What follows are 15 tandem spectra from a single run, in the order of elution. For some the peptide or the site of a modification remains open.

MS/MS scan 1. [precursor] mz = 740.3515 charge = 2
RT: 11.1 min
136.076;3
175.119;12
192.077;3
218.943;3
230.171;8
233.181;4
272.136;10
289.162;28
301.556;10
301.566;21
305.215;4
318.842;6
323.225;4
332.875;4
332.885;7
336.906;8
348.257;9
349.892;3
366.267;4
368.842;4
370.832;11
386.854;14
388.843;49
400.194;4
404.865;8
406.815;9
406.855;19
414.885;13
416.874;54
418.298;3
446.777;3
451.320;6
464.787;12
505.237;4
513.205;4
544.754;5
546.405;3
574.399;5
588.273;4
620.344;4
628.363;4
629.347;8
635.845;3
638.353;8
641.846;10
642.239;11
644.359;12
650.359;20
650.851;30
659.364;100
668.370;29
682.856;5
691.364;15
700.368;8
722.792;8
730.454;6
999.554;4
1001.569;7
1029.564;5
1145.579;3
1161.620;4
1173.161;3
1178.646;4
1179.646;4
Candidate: (tmtpro)-LRSS(ph)M(ox)SENR (0.45); or (tmtpro)-LRS(ph)SM(ox)SENR (0.40)
Positional isomers that this scan does not fully resolve.
Interpreted peaks, taking the likeliest candidate: 289.16 (y_2); 691.36 (p-H3PO4++); 175.12 (y_1); 272.14 (y_2-NH3); 730.45 (b_4-H3PO4); 574.40 (b_2); 400.19 (y_3-H2O); 505.24 (y_4); 588.27 (y_5-CH4SO); 305.22 (tag ion); 418.30 (b_1); 546.41 (a_2)

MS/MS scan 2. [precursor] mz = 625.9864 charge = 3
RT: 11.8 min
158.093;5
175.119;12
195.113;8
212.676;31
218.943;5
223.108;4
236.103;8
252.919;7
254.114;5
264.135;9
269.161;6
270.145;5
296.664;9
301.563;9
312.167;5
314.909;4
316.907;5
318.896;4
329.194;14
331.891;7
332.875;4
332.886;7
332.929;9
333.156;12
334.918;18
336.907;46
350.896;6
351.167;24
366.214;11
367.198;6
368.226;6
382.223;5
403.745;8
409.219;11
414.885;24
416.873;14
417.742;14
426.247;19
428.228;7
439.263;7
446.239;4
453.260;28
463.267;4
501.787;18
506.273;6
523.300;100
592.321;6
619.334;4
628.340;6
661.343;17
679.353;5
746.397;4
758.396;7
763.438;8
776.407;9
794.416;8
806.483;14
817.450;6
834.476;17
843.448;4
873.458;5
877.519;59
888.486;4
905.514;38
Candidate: (tmtpro)-RGSSAAAPPSS(ph)PPPGR (0.95)
Molecular formula: C70[13C]7H128N23[15N]2O27P
Precursor mass error: +2.6 ppm
Interpreted peaks: 523.30 (y_5); 877.52 (a_7); 905.51 (b_7); 453.26 (b_7++); 426.25 (y_4); 501.79 (b_8++); 834.48 (b_6); 329.19 (y_3); 806.48 (a_6); 417.74 (b_6++); 175.12 (y_1); 409.22 (y_4-NH3); 296.66 (y_6-H3PO4++); 776.41 (y_8-H3PO4); 763.44 (b_5); 195.11 (int. PP); 817.45 (b_6-NH3); 628.34 (b_11-H3PO4++); 592.32 (y_6-H3PO4); 506.27 (y_5-NH3); 382.22 (b_5++); 873.46 (y_9-H3PO4); 312.17 (y_3-NH3); 158.09 (y_1-NH3); 679.35 (y_7-H3PO4); 888.49 (b_7-NH3)

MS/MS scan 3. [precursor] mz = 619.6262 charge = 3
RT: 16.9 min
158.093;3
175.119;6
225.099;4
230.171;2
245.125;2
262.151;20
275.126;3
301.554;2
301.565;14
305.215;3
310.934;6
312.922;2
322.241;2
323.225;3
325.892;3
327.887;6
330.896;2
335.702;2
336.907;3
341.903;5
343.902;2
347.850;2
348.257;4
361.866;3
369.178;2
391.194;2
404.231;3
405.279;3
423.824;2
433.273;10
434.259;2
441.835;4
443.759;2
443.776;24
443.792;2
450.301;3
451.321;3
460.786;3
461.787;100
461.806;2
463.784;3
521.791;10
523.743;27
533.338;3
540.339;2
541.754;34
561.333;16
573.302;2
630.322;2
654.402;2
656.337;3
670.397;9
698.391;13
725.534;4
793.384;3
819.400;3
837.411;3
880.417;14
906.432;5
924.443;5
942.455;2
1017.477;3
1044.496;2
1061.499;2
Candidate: (tmtpro)-QQHHSYTS(ph)LESR (0.80); or (tmtpro)-QQHHSYT(ph)SLESR (0.15)
Positional isomers that this scan does not fully resolve.
Interpreted peaks, taking the likeliest candidate: 262.15 (y_2); 561.33 (b_2); 698.39 (b_3); 433.27 (b_1); 670.40 (a_3); 175.12 (y_1); 924.44 (y_8-H3PO4); 158.09 (y_1-NH3); 305.22 (tag ion); 837.41 (y_7-H3PO4); 533.34 (a_2); 405.28 (a_1); 573.30 (y_5-H3PO4); 245.13 (y_2-NH3); 1061.50 (y_9-H3PO4); 391.19 (y_3)

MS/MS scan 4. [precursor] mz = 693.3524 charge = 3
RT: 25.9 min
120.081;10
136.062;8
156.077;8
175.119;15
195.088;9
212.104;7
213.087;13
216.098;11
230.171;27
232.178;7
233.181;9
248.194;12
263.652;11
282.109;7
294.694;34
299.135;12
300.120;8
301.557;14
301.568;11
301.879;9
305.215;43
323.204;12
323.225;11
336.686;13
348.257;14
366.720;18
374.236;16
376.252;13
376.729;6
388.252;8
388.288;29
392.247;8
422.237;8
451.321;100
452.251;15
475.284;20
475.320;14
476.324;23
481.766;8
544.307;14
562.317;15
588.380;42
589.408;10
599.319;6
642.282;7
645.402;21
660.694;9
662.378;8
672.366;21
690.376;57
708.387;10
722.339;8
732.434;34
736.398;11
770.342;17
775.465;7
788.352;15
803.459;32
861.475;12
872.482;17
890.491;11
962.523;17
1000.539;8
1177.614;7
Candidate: (tmtpro)-ST(ph)SQLSQTESGHK(tmtpro) (0.65); or (tmtpro)-S(ph)TSQLSQTESGHK(tmtpro) (0.30); or (tmtpro)-STS(ph)QLSQTESGHK(tmtpro) (0.05)
Positional isomers that this scan does not fully resolve.
Interpreted peaks, taking the likeliest candidate: 451.32 (y_1); 690.38 (b_4-H3PO4); 305.22 (tag ion); 588.38 (y_2); 732.43 (y_4); 294.69 (y_2++); 803.46 (b_5-H3PO4); 645.40 (y_3); 475.28 (b_2-H3PO4); 366.72 (y_4++); 770.34 (b_4-H2O); 962.52 (y_6); 562.32 (b_3-H3PO4); 788.35 (b_4); 323.20 (y_3++); 861.48 (y_5); 216.10 (int. SQ); 890.49 (b_6-H3PO4); 195.09 (int. GH); 660.69 (p-H3PO4+++); 481.77 (y_6++); 422.24 (y_5-H2O++); 392.25 (b_1); 1177.61 (y_8); 642.28 (b_3-H2O)

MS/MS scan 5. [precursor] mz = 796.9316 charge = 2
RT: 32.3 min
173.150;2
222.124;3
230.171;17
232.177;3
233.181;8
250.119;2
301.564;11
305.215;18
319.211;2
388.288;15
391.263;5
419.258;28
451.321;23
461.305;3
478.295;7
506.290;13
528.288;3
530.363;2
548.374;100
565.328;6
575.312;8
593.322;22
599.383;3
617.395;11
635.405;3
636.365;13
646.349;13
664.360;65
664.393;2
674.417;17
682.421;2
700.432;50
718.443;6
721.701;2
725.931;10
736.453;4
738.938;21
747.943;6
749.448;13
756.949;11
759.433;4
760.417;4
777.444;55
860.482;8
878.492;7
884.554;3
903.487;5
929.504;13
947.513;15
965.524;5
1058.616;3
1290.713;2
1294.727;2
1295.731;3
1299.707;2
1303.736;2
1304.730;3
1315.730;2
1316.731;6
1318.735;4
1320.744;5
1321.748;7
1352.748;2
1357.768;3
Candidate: (tmtpro)-NSSAITS(ph)PK(tmtpro) (0.98)
Molecular formula: C53[13C]14H116N13[15N]4O24P
Precursor mass error: +1.2 ppm
Interpreted peaks: 548.37 (y_2); 664.36 (b_4); 777.44 (b_5); 419.26 (b_1); 451.32 (y_1); 593.32 (b_3); 305.22 (tag ion); 947.51 (b_7-H3PO4); 506.29 (b_2); 929.50 (y_5); 646.35 (b_4-H2O); 749.45 (a_5); 636.37 (a_4); 617.40 (y_3-H3PO4); 575.31 (b_3-H2O); 860.48 (b_6-H2O); 878.49 (b_6); 478.30 (a_2); 718.44 (y_4-H3PO4); 747.94 (p-H3PO4++); 565.33 (a_3); 391.26 (a_1); 759.43 (b_5-H2O); 760.42 (b_5-NH3); 530.36 (y_2-H2O)

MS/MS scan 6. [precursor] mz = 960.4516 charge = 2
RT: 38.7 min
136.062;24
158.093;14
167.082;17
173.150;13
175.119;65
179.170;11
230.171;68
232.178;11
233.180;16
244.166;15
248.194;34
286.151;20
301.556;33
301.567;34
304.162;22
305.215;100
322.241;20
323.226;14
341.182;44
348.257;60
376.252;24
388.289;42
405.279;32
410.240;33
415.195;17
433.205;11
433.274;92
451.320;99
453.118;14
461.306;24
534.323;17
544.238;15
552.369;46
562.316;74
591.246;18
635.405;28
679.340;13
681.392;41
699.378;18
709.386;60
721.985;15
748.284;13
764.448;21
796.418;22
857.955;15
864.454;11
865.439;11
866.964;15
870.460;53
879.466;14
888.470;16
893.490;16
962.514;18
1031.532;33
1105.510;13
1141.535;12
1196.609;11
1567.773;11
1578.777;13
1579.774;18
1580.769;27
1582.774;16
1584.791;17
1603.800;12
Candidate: (tmtpro)-QEFSSEEM(ox)T(ph)K(tmtpro) (0.70); or (tmtpro)-QEFSS(ph)EEM(ox)TK(tmtpro) (0.25)
Positional isomers that this scan does not fully resolve.
Interpreted peaks, taking the likeliest candidate: 305.22 (tag ion); 451.32 (y_1); 433.27 (b_1); 562.32 (b_2); 709.39 (b_3); 681.39 (a_3); 405.28 (a_1); 796.42 (b_4); 534.32 (a_2); 1141.54 (b_7); 865.44 (b_5-H2O)

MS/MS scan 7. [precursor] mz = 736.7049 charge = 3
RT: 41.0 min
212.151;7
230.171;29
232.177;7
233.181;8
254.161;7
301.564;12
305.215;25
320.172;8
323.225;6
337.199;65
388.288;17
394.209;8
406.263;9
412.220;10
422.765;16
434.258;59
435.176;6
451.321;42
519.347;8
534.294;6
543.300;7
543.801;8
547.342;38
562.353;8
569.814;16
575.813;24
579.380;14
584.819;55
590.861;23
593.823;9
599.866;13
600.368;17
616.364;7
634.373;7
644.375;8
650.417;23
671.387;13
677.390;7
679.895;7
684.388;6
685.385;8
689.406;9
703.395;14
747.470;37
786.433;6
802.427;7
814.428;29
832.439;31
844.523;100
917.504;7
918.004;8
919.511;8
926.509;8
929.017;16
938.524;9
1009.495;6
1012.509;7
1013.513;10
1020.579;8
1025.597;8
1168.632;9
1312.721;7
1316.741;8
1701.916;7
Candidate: (tmtpro)-ELSS(ph)EPRT(ph)PPAQK(tmtpro) (0.95)
Molecular formula: C77[13C]14H154N20[15N]4O34P2
Precursor mass error: +1.9 ppm
Interpreted peaks: 844.52 (y_5); 434.26 (b_1); 451.32 (y_1); 547.34 (b_2); 747.47 (y_4); 832.44 (b_5-H3PO4); 305.22 (tag ion); 590.86 (y_8-H3PO4++); 650.42 (y_3); 422.77 (y_5++); 579.38 (y_2); 703.40 (b_4-H3PO4); 406.26 (a_1); 519.35 (a_2); 394.21 (int. PPAQ); 562.35 (y_2-NH3); 543.80 (b_7-H3PO4++ 13C); 543.30 (b_7-H3PO4++); 634.37 (b_3); 254.16 (int. PR); 616.36 (b_3-H2O); 435.18 (int. PRT(ph))

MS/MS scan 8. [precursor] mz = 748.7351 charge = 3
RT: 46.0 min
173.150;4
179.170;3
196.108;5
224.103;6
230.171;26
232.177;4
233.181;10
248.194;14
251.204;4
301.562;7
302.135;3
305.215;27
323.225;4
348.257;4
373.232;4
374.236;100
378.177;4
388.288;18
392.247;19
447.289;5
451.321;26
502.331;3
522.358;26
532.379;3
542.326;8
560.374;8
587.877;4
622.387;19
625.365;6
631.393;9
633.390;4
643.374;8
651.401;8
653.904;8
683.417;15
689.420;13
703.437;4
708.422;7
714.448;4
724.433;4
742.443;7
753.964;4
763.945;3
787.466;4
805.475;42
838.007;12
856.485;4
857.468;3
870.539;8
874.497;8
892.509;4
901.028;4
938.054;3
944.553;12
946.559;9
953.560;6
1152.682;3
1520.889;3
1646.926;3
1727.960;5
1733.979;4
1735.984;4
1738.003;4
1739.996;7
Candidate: (tmtpro)-S(ph)PATVK(tmtpro)S(ph)PGEAK(tmtpro) (0.99)
Molecular formula: C74[13C]21H163N17[15N]6O33P2
Precursor mass error: +2.2 ppm
Interpreted peaks: 805.48 (y_5); 305.22 (tag ion); 451.32 (y_1); 522.36 (y_2); 838.01 (y_11-H3PO4++); 653.90 (y_7-H3PO4++); 542.33 (b_3-H3PO4); 874.50 (y_6-H3PO4); 643.37 (b_4-H3PO4); 651.40 (y_3); 742.44 (b_5-H3PO4); 708.42 (y_4); 787.47 (y_5-H2O); 587.88 (b_6-H3PO4++); 633.39 (y_3-H2O); 753.96 (y_9-H3PO4++); 703.44 (y_8-H3PO4++)

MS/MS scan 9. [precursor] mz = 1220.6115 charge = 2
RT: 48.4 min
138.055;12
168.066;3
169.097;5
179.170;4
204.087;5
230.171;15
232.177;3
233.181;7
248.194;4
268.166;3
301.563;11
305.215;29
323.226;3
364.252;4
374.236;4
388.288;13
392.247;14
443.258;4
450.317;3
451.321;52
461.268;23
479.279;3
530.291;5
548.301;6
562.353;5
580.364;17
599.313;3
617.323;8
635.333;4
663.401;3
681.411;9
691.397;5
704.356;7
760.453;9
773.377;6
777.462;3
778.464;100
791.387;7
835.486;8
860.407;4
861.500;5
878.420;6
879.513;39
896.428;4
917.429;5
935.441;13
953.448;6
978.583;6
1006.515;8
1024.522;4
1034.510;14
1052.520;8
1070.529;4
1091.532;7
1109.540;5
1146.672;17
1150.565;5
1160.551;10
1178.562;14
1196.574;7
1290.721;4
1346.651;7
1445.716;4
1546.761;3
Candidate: (tmtpro)-SSS(ph)SSSSGVGSPAVTPTEK(tmtpro) (0.35); or (tmtpro)-SSSS(ph)SSSGVGSPAVTPTEK(tmtpro) (0.20); or (tmtpro)-SSSSS(ph)SSGVGSPAVTPTEK(tmtpro) (0.15); or (tmtpro)-SSSSSS(ph)SGVGSPAVTPTEK(tmtpro) (0.10)
Positional isomers that this scan does not fully resolve.
Interpreted peaks, taking the likeliest candidate: 778.46 (y_4); 451.32 (y_1); 879.51 (y_5); 305.22 (tag ion); 461.27 (b_2-H2O); 580.36 (y_2); 1146.67 (y_8); 392.25 (b_1); 681.41 (y_3); 760.45 (y_4-H2O); 1052.52 (b_9-H3PO4); 1196.57 (b_11-H3PO4); 978.58 (y_6); 548.30 (b_3-H3PO4); 953.45 (b_8-H3PO4); 169.10 (int. PA); 861.50 (y_5-H2O); 1109.54 (b_10-H3PO4); 562.35 (y_2-H2O); 364.25 (a_1); 896.43 (b_7-H3PO4); 635.33 (b_4-H3PO4); 1290.72 (y_10); 663.40 (y_3-H2O); 268.17 (int. PAV); 479.28 (b_2)

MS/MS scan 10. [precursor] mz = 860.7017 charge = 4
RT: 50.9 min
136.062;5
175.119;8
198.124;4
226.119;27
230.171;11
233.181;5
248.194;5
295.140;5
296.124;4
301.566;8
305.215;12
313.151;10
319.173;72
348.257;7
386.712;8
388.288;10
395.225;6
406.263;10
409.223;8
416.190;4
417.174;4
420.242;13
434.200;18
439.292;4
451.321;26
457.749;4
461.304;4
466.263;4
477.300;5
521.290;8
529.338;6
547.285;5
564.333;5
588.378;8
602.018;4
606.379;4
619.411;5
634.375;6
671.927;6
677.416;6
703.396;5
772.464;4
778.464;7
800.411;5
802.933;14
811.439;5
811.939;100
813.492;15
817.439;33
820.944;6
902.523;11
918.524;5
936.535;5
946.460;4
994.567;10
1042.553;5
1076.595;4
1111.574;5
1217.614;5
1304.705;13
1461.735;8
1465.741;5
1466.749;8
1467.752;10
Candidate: (tmtpro)-DTLS(ph)NPQSPQPSPYNSPK(tmtpro)PQHK(tmtpro) (0.99)
Molecular formula: C130[13C]21H239N34[15N]6O48P
Precursor mass error: +0.6 ppm
Interpreted peaks: 817.44 (b_5-H3PO4); 451.32 (y_1); 813.49 (y_4); 420.24 (b_1); 305.22 (tag ion); 902.52 (y_10++); 313.15 (int. PQS); 994.57 (y_12++); 588.38 (y_2); 521.29 (b_2); 671.93 (y_6++); 634.38 (b_3); 703.40 (b_4-H3PO4); 295.14 (int. PQS-H2O); 477.30 (y_7+++); 1042.55 (b_7-H3PO4); 602.02 (y_10+++); 606.38 (a_3); 772.46 (y_8++)

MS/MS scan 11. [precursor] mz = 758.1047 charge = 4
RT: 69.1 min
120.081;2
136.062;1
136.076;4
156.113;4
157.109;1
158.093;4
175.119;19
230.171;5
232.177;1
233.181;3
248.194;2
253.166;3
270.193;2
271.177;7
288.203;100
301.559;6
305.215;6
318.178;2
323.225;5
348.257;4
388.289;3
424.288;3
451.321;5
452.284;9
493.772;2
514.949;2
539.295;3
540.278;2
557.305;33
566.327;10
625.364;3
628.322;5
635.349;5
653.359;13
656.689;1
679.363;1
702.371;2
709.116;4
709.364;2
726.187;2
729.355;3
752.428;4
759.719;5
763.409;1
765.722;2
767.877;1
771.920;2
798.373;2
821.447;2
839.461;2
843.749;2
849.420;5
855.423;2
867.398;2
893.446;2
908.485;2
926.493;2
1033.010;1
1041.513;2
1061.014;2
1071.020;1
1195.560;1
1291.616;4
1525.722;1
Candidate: (tmtpro)-FNSVSSYSDSRK(tmtpro)S(ph)S(ph)GDGPDLR (0.65); or (tmtpro)-FNSVSSYSDS(ph)RK(tmtpro)SS(ph)GDGPDLR (0.20); or (tmtpro)-FNSVSSYSDS(ph)RK(tmtpro)S(ph)SGDGPDLR (0.05)
Positional isomers that this scan does not fully resolve.
Interpreted peaks, taking the likeliest candidate: 288.20 (y_2); 557.31 (y_5); 175.12 (y_1); 653.36 (b_3); 566.33 (b_2); 452.28 (b_1); 271.18 (y_2-NH3); 305.22 (tag ion); 635.35 (b_3-H2O); 752.43 (b_4); 1291.62 (b_9); 136.08 (immonium Y); 158.09 (y_1-NH3); 539.30 (y_5-H2O); 729.36 (y_7); 625.36 (a_3); 424.29 (a_1); 270.19 (y_2-H2O); 120.08 (immonium F); 908.49 (b_6-H2O); 798.37 (y_8-H3PO4); 540.28 (y_5-NH3); 821.45 (b_5-H2O); 926.49 (b_6); 839.46 (b_5); 157.11 (y_1-H2O); 767.88 (b_11++)

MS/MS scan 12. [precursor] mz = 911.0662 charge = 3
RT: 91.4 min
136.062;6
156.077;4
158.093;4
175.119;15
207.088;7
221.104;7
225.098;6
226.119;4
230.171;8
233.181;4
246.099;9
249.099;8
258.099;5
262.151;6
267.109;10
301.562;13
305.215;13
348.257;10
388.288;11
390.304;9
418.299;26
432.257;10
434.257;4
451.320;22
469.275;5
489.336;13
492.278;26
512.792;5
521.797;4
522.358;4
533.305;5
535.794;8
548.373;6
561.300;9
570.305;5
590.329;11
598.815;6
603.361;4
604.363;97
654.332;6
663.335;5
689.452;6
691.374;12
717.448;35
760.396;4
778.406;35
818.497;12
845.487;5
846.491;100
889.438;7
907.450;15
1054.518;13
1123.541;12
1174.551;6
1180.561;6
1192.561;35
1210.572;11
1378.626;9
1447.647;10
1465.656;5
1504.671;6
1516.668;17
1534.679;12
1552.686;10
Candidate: (tmtpro)-LADLEHSS(ph)GESS(ph)FESTGTGLSR (0.75); or (tmtpro)-LADLEHS(ph)SGESS(ph)FESTGTGLSR (0.10); or (tmtpro)-LADLEHSS(ph)GES(ph)SFESTGTGLSR (0.10)
Positional isomers that this scan does not fully resolve.
Interpreted peaks, taking the likeliest candidate: 846.49 (b_5); 604.36 (b_3); 717.45 (b_4); 778.41 (y_8); 418.30 (b_1); 492.28 (b_6++); 907.45 (y_9); 175.12 (y_1); 1054.52 (y_10); 489.34 (b_2); 305.22 (tag ion); 818.50 (a_5); 1123.54 (y_11-H3PO4); 691.37 (y_7); 1210.57 (y_12-H3PO4); 590.33 (y_6); 267.11 (int. EH); 432.26 (y_4); 390.30 (a_1); 249.10 (int. EH-H2O); 535.79 (b_7++); 889.44 (y_9-H2O); 207.09 (int. HS-H2O); 598.82 (b_9-H3PO4++); 225.10 (int. HS); 262.15 (y_2); 689.45 (a_4); 570.31 (b_8-H3PO4++); 533.31 (y_5); 663.34 (b_10-H3PO4++); 158.09 (y_1-NH3); 760.40 (y_8-H2O)

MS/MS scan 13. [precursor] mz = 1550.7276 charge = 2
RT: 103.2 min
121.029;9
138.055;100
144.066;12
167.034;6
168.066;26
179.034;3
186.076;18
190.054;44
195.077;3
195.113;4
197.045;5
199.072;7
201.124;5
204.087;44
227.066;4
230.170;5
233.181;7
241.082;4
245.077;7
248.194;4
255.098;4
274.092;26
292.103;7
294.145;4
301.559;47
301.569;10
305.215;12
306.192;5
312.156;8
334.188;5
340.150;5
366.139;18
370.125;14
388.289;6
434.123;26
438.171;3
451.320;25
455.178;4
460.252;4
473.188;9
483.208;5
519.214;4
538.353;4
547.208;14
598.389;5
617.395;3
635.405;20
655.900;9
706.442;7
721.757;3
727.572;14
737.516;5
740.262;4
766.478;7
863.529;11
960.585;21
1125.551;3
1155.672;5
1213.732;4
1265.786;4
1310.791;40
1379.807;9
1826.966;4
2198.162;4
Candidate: (ac)-M(ox)EDIDQSSLVSSSADS(ph)PPRPPPAFK(tmtpro) (0.95)
Molecular formula: C124[13C]7H208N31[15N]2O49PS
Precursor mass error: -0.8 ppm
Interpreted peaks: 190.05 (b_1); 1310.79 (y_9); 434.12 (b_3); 451.32 (y_1); 960.59 (y_6); 370.13 (b_3-CH4SO); 547.21 (b_4); 305.22 (tag ion); 863.53 (y_5); 473.19 (int. EDID); 1379.81 (y_10-H3PO4); 766.48 (y_4); 598.39 (y_2); 483.21 (b_4-CH4SO); 255.10 (b_2-CH4SO); 1826.97 (y_15-H3PO4); 519.21 (a_4); 1213.73 (y_8)

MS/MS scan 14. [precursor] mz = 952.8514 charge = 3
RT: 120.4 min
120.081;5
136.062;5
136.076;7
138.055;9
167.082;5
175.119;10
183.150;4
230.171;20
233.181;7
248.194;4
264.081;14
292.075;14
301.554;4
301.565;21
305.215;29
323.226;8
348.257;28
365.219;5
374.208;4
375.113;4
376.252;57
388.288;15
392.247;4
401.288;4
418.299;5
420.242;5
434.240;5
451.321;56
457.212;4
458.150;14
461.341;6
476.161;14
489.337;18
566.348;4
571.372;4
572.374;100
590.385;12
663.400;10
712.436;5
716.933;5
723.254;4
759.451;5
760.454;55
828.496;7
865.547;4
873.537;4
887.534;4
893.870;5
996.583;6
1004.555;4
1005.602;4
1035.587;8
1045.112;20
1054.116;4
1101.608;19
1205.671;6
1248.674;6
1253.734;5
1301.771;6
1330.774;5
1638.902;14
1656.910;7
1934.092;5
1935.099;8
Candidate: (tmtpro)-AIT(ph)PPVAS(ph)PVGRPLYLPPDK(tmtpro) (0.95)
Molecular formula: C114[13C]14H210N26[15N]4O38P2
Precursor mass error: +2.6 ppm
Interpreted peaks: 572.37 (b_3-H3PO4); 376.25 (b_1); 451.32 (y_1); 760.45 (y_4); 305.22 (tag ion); 348.26 (a_1); 1045.11 (y_17-H3PO4++); 489.34 (b_2); 663.40 (y_3); 828.50 (y_12++); 136.08 (immonium Y); 461.34 (a_2); 996.58 (y_16-H3PO4++); 365.22 (int. PPVA); 374.21 (int. PLY); 873.54 (y_5); 566.35 (y_2); 865.55 (b_6-H3PO4)

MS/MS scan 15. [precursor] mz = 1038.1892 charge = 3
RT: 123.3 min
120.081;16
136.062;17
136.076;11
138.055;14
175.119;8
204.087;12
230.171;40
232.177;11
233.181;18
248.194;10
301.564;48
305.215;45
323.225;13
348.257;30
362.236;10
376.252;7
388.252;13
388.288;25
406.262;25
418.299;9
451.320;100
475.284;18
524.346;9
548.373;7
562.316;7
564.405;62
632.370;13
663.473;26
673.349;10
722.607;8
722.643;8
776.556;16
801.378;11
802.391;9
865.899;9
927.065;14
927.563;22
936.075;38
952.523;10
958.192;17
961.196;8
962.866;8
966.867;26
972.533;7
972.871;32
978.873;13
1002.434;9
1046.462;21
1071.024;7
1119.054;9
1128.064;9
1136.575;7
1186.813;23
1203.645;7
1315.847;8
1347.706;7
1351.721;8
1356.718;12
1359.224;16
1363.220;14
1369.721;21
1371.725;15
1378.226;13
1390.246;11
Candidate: (tmtpro)-TS(ph)S(ph)EEEDNRREEPSLLLVLK(tmtpro) (0.70); or (tmtpro)-T(ph)SS(ph)EEEDNRREEPSLLLVLK(tmtpro) (0.10)
Positional isomers that this scan does not fully resolve.
Interpreted peaks, taking the likeliest candidate: 451.32 (y_1); 564.41 (y_2); 305.22 (tag ion); 936.08 (y_13++); 663.47 (y_3); 406.26 (b_1); 1186.81 (y_8); 927.56 (y_13-NH3++); 475.28 (b_2-H3PO4); 776.56 (y_4); 927.07 (y_13-H2O++); 524.35 (int. PSLLL); 1315.85 (y_9)

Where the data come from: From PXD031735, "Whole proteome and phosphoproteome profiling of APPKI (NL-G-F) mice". The sample was taken from Mus musculus. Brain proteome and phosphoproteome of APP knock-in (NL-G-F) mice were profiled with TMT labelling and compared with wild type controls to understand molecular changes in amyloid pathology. Conditions of this sample: material: brain. The protease here was trypsin. Recorded with HCD fragmentation (instrument: Q Exactive HF).